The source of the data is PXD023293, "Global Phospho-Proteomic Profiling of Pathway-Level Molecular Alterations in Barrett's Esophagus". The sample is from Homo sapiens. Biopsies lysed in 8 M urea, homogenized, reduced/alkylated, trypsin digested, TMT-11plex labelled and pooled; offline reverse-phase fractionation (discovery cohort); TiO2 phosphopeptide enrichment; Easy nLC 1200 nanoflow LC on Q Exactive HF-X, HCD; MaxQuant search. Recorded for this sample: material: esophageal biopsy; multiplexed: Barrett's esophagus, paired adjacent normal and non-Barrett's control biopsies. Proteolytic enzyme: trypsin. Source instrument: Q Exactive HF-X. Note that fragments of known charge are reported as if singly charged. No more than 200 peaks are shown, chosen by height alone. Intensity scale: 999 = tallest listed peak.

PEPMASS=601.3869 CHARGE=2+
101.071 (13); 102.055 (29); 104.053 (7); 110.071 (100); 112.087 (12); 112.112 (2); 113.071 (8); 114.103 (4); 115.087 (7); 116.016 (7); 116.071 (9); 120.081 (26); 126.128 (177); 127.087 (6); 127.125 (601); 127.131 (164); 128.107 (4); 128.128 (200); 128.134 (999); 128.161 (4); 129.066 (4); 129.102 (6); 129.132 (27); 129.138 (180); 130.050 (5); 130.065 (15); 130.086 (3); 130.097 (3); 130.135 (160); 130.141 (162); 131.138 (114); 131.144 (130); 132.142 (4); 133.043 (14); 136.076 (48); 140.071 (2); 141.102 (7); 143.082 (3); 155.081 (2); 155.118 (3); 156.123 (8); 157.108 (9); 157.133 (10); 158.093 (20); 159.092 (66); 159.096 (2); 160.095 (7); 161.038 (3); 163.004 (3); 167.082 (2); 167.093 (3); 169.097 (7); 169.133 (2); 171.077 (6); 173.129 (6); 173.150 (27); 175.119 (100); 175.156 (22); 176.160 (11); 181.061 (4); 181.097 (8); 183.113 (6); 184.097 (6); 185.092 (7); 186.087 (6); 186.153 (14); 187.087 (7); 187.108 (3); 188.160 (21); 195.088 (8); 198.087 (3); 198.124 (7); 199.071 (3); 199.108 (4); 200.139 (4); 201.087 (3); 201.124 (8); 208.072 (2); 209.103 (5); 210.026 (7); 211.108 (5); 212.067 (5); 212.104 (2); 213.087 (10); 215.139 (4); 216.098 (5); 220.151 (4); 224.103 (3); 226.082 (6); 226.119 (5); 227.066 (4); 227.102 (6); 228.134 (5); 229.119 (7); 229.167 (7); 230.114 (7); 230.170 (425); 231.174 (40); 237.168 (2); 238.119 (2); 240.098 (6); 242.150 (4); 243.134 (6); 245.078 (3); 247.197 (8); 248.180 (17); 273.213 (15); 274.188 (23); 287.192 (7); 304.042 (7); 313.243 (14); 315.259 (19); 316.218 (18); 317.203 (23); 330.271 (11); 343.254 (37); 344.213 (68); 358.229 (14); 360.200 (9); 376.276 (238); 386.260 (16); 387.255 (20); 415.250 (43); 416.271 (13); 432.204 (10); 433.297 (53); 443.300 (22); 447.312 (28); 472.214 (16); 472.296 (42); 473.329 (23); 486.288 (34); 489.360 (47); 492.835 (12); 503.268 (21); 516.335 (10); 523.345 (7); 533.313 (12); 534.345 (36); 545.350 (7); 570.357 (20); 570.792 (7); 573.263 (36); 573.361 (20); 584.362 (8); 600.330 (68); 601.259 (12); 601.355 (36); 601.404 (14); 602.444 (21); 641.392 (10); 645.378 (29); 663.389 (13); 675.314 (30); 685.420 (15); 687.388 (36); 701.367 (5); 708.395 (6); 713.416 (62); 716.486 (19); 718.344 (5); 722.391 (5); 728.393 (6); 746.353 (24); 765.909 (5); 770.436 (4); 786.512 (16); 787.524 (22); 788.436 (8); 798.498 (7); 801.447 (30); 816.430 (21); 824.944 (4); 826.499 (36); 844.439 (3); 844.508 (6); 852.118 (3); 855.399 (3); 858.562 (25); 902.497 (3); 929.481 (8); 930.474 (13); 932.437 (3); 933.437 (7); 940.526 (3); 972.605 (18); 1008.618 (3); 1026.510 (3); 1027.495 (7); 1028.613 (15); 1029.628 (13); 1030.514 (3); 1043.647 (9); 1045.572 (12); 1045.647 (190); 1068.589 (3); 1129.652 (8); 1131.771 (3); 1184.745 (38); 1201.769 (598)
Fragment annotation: 376.276 y1, 489.360 y2, 716.486 y4, 787.524 y5, 858.562 y6, 344.213 b1, 415.250 b2, 486.288 b3, 713.416 b5, 826.499 b6, 316.218 a1, 387.255 a2, 685.420 a5, 798.498 a6, 1201.769 precursor, 230.170 cleaved tag, 126.128 reporter, 127.125 reporter, 127.131 reporter, 128.128 reporter, 128.134 reporter, 129.132 reporter, 129.138 reporter, 130.135 reporter, 130.141 reporter, 131.138 reporter, 131.144 reporter, 132.142 reporter 13C, 231.174 cleaved tag 13C
Proposed peptide: [TMT6plex]-NAANLIK[TMT6plex]
Confidence in the match: moderate